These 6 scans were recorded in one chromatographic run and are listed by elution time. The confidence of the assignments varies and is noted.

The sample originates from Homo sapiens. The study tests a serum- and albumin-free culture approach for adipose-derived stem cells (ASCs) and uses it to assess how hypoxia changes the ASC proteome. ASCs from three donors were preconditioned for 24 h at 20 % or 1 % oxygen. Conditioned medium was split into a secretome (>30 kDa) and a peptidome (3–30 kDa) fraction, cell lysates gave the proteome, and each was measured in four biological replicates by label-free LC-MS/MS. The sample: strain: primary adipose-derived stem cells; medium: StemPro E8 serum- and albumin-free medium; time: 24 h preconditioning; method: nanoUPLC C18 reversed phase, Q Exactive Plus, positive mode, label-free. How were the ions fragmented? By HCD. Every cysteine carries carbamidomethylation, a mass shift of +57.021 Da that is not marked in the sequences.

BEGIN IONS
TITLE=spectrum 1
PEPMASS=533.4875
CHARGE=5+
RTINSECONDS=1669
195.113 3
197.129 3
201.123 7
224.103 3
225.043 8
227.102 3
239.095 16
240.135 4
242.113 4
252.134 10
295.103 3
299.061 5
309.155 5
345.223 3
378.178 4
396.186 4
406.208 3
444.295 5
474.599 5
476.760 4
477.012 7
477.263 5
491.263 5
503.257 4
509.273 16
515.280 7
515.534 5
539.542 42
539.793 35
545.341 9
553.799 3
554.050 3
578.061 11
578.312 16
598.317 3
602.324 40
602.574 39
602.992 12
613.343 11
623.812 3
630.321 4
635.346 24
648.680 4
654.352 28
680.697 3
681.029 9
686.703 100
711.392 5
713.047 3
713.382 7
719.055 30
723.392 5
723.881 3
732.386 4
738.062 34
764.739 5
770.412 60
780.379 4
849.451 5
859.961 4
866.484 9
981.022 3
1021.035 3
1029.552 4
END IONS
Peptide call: ISGPPGPPGPAGKEGLRGPRGDQGPVGR 0.90
Protein: Collagen alpha-2(I) chain (COL1A2, P08123)
Fragment annotation: 195.113 (int PP) | 197.129 (int PV) | 201.123 (b_2) | 224.103 (int SGP-H2O) | 240.135 (b_3-H2O) | 242.113 (int SGP) | 252.134 (int GPP) | 309.155 (int GPPG) | 406.208 (int PGPPG) | 474.599 (y_14 3+) | 491.263 (b_6-H2O) | 509.273 (b_6) | 602.992 (y_18 3+) | 613.343 (y_6) | 635.346 (y_19 3+) | 654.352 (y_20 3+) | 686.703 (y_21 3+) | 711.392 (y_14 2+) | 719.055 (y_22 3+) | 738.062 (y_23 3+) | 770.412 (y_24 3+) | 859.961 (y_17-NH3 2+) | 981.022 (y_20 2+) | 1021.035 (y_21-NH3 2+) | 1029.552 (y_21 2+)

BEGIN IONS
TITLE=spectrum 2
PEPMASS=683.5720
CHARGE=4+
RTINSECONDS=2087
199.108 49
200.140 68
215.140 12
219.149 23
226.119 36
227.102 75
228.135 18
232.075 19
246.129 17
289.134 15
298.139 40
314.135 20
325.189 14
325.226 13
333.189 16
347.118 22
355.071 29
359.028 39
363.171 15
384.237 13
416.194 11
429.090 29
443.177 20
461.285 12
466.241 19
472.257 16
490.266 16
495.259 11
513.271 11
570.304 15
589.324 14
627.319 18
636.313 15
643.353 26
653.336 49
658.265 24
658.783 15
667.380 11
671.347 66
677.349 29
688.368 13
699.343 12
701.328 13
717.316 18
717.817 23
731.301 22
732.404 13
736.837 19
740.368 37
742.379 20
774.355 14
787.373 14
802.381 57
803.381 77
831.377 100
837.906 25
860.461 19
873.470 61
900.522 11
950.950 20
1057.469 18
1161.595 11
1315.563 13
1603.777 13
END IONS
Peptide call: NLREGTCPEAPTDECKPVKWCAL 0.99
Protein: Serotransferrin (TF, P02787)
Fragment annotation: 200.140 (a_2) | 228.135 (b_2) | 298.139 (int PEA) | 314.135 (int PTD) | 325.226 (int KPV) | 363.171 (y_3) | 384.237 (b_3) | 416.194 (b_7 2+) | 443.177 (int PTDE) | 495.259 (b_4-H2O) | 513.271 (b_4) | 570.304 (b_5) | 643.353 (a_6) | 653.336 (b_6-H2O) | 671.347 (b_6) | 677.349 (y_5) | 731.301 (int PTDECK) | 802.381 (y_13 2+) | 803.381 (a_7) | 831.377 (b_7) | 837.906 (y_14 2+) | 873.470 (y_7) | 950.950 (y_16 2+) | 1057.469 (b_9) | 1161.595 (y_9) | 1603.777 (y_13)

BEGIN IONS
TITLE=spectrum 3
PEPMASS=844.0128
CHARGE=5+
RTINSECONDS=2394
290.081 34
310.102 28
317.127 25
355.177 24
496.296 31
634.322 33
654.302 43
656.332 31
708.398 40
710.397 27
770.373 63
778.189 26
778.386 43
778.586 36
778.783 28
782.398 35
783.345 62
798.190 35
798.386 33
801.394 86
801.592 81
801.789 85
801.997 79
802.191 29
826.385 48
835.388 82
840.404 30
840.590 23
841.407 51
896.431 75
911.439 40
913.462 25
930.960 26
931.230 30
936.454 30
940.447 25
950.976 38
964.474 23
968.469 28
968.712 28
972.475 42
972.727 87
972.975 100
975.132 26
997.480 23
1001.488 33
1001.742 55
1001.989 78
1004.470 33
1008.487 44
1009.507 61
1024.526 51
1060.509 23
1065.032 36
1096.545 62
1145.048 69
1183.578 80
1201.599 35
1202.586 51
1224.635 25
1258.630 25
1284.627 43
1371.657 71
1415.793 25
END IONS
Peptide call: PDPWAKNLNEKDYELLCLDGTRKPVEEYANCHLAR isolated at M+1 0.35; or PDPWAKNLN(+0.98)EKDYELLCLDGTRKPVEEYANCHLAR 0.30; or PDPWAKN(+0.98)LNEKDYELLCLDGTRKPVEEYANCHLAR 0.25
Protein: Serotransferrin (TF, P02787)
Fragment annotation, taking the likeliest candidate: 355.177 (int PWA) | 496.296 (y_4) | 634.322 (y_16 3+) | 656.332 (y_5) | 710.397 (int PWAKNL) | 770.373 (y_6) | 801.394 (y_20 3+) | 840.404 (precursor-NH3 5+) | 841.407 (y_7) | 913.462 (y_15-H2O 2+) | 936.454 (y_23 3+) | 950.976 (y_16 2+) | 1004.470 (y_8) | 1008.487 (y_17 2+) | 1060.509 (y_26 3+) | 1065.032 (y_18 2+) | 1145.048 (y_19 2+) | 1201.599 (y_20 2+)

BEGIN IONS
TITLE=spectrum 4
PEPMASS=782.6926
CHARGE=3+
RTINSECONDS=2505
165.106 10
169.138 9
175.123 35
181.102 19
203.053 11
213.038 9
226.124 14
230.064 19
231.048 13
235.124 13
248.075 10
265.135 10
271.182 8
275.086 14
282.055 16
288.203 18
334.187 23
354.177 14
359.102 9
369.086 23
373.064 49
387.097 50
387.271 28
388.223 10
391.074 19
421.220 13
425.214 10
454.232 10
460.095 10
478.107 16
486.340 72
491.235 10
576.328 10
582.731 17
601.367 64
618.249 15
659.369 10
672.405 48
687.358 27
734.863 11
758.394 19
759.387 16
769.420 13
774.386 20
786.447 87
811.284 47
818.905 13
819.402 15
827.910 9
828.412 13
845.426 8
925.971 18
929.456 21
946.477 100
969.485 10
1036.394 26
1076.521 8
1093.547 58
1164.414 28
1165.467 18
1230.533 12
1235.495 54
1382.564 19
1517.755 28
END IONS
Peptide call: CSCSPVHPQQAFCNADVVIR isolated at M+1 0.90
Protein: Metalloproteinase inhibitor 2 (TIMP2, P16035)
Fragment annotation: 288.203 (y_2) | 334.187 (int PVH) | 354.177 (int PQQ) | 387.271 (y_3) | 421.220 (int SPVH) | 425.214 (int PQQA) | 486.340 (y_4) | 491.235 (int HPQQ) | 582.731 (b_10-NH3 2+) | 601.367 (y_5) | 618.249 (b_11-NH3 2+) | 672.405 (y_6) | 687.358 (int PVHPQQ) | 759.387 (y_13 2+) | 769.420 (y_7-NH3) | 786.447 (y_7) | 818.905 (y_14-H2O 2+) | 819.402 (y_14-NH3 2+) | 827.910 (y_14 2+) | 828.412 (y_14 2+ iso1) | 925.971 (y_16 2+) | 929.456 (y_8-NH3) | 946.477 (y_8) | 969.485 (y_17 2+) | 1036.394 (b_9-NH3) | 1076.521 (y_9-NH3) | 1093.547 (y_9) | 1235.495 (b_11-NH3) | 1382.564 (b_12-NH3) | 1517.755 (y_13)

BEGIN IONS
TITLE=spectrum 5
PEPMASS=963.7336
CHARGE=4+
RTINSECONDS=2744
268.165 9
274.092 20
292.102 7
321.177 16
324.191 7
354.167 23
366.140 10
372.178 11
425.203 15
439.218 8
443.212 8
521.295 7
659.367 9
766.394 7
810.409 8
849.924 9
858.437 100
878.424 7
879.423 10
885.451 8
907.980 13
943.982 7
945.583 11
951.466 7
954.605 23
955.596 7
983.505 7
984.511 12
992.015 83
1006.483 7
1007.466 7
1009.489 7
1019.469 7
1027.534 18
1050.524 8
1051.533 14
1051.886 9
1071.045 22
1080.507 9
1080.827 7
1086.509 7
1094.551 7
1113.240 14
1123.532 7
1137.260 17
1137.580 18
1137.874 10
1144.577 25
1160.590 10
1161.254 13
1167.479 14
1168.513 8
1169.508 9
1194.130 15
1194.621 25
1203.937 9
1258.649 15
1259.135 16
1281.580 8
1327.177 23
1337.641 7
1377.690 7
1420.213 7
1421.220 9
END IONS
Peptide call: EIEAAGEALQSVHEVFSAPAVPSGTGQTSAELEVQRR isolated at M+1 0.75; or EIEAAGEALQ(+0.98)SVHEVFSAPAVPSGTGQTSAELEVQRR 0.15
Fragment annotation, taking the likeliest candidate: 268.165 (int PAV) | 354.167 (b_3-H2O) | 372.178 (b_3) | 425.203 (b_4-H2O) | 443.212 (b_4) | 766.394 (y_14 2+) | 849.924 (y_16-NH3 2+) | 858.437 (y_16 2+) | 907.980 (y_17 2+) | 983.505 (y_19-NH3 2+) | 992.015 (y_19 2+) | 1027.534 (y_20 2+) | 1071.045 (y_21 2+) | 1113.240 (y_32 3+) | 1144.577 (y_22 2+) | 1160.590 (b_23 2+) | 1194.130 (y_23 2+) | 1194.621 (y_23 2+ iso1) | 1258.649 (y_24 2+) | 1259.135 (b_26-H2O 2+) | 1327.177 (y_25 2+) | 1420.213 (y_27 2+)

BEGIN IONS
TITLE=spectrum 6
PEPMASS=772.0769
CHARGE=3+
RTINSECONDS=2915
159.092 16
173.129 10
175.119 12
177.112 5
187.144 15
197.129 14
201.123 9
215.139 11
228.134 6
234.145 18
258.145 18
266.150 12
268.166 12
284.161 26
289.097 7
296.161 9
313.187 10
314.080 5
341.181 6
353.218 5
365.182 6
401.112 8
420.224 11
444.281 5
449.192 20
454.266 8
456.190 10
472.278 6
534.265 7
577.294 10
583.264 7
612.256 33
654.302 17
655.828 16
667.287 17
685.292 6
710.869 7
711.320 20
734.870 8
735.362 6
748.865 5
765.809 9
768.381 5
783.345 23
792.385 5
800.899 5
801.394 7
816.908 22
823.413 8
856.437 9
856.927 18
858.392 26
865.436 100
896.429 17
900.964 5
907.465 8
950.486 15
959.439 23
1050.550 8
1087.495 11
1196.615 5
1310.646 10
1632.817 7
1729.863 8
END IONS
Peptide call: LTSLGLPPDVQRVDAAFNWSK 0.99
Protein: 72 kDa type IV collagenase (MMP2, P08253)
Fragment annotation: 159.092 (imm W) | 173.129 (int SL-CO) | 187.144 (a_2) | 197.129 (b_2-H2O) | 201.123 (int SL) | 215.139 (b_2) | 228.134 (int VQ) | 234.145 (y_2) | 258.145 (int SLG) | 268.166 (int GLP) | 284.161 (b_3-H2O) | 420.224 (y_3) | 444.281 (a_5) | 454.266 (b_5-H2O) | 472.278 (b_5) | 534.265 (y_4) | 710.869 (y_12 2+) | 768.381 (y_13 2+) | 816.908 (y_14 2+) | 823.413 (y_7) | 856.437 (y_15-H2O 2+) | 856.927 (y_15-NH3 2+) | 865.436 (y_15 2+) | 950.486 (y_17 2+) | 1050.550 (y_19 2+) | 1632.817 (y_14) | 1729.863 (y_15)